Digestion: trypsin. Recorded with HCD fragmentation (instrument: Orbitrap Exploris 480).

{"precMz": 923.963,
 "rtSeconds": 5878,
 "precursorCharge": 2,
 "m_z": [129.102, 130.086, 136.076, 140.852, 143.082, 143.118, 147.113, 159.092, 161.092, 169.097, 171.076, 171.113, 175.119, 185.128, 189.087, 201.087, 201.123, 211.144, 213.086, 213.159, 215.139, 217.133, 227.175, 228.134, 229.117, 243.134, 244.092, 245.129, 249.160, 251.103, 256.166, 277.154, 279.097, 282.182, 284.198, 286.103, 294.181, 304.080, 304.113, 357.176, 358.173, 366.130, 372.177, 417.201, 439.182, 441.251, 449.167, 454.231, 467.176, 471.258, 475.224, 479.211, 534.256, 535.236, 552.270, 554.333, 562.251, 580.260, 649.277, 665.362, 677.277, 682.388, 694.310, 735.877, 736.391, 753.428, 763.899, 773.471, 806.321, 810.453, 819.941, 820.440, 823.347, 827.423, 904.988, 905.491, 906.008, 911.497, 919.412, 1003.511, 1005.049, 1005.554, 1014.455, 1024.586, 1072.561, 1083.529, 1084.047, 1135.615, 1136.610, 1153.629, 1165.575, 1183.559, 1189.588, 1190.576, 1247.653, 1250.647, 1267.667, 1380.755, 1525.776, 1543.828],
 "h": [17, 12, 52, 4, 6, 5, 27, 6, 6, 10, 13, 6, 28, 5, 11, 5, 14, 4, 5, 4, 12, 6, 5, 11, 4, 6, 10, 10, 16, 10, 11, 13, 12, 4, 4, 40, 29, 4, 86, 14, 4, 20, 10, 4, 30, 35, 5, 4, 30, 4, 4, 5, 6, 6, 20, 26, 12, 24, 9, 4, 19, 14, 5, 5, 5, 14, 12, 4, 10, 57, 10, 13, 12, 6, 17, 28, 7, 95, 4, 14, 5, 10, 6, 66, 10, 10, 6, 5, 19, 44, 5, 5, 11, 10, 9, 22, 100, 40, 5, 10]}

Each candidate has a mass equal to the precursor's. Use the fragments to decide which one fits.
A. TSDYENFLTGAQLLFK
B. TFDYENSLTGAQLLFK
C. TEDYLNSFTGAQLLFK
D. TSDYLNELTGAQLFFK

Answer: D

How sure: firm
Marked peaks: 147.113 is y1, 294.181 is y2, 441.251 is y3, 554.333 is y4, 682.388 is y5, 753.428 is y6, 810.453 is y7, 911.497 is y8, 1024.586 is y9, 1153.629 is y10, 1267.667 is y11, 1380.755 is y12, 1543.828 is y13, 189.087 is b2, 304.113 is b3, 467.176 is b4, 580.260 is b5, 694.310 is b6, 823.347 is b7, 129.102 is y1-H2O, 130.086 is y1-NH3, 277.154 is y2-NH3, 665.362 is y5-NH3, 1135.615 is y10-H2O, 1136.610 is y10-NH3, 1250.647 is y11-NH3, 763.899 is y13-NH3^2, 171.076 is b2-H2O, 286.103 is b3-H2O, 449.167 is b4-H2O, 562.251 is b5-H2O, 677.277 is b6-NH3, 806.321 is b7-NH3, 919.412 is b8-NH3, 161.092 is a2, 439.182 is a4, 552.270 is a5, 215.139 is internal-LT, 228.134 is internal-LN, 243.134 is internal-EL, 244.092 is internal-NE, 251.103 is internal-DY-CO, 279.097 is internal-DY, 357.176 is internal-LNE, 358.173 is internal-TGAQ, 366.130 is internal-SDY, 479.211 is internal-SDYL, 136.076 is Imm-Y